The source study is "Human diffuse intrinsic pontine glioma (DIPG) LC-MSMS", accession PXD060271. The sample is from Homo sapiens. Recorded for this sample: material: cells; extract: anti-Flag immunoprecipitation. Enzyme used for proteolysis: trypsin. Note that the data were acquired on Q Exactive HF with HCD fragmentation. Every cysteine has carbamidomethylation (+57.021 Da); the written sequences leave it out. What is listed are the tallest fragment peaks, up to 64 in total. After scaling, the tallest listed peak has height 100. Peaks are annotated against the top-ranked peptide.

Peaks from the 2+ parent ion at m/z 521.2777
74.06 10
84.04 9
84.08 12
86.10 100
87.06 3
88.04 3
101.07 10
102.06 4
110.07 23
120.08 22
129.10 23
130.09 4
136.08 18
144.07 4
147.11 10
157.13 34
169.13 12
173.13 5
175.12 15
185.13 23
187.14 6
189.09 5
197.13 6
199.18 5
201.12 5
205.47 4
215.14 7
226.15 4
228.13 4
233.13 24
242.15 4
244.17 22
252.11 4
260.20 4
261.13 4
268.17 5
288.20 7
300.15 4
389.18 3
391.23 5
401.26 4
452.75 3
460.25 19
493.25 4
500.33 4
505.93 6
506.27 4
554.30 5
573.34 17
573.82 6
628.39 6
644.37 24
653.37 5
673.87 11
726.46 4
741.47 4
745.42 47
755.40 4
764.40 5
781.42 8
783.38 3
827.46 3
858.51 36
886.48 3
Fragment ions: {"imm. Q-NH3": 84.04, "imm. K-NH3": 84.08, "imm. L/I": 86.10, "imm. Q": 101.07, "imm. F": 120.08, "y1-H2O": 129.10, "y1-NH3": 130.09, "imm. Y": 136.08, "y1": 147.11, "b2-CH4SO": 197.13, "y2-H2O": 226.15, "a2": 233.13, "y2": 244.17, "b2": 261.13, "b3": 389.18, "y3": 391.23, "y4": 554.30, "y5": 653.37, "y6-NH3": 764.40, "y6": 781.42}
Sequences that fit:
1) M(ox)IQVYFPK 0.99
Chemical formula: C50H76N10O12S; Calculated mass: 1040.5365 Da; Explained intensity: 42%; Bonds covered: 6 of 7; Protein: Small ribosomal subunit protein mS22 (MRPS22, P82650); Residues: 192-199; Species: Homo sapiens; Precursor neutral mass: 1040.541 Da; Residues the ladder does not order: M1-I2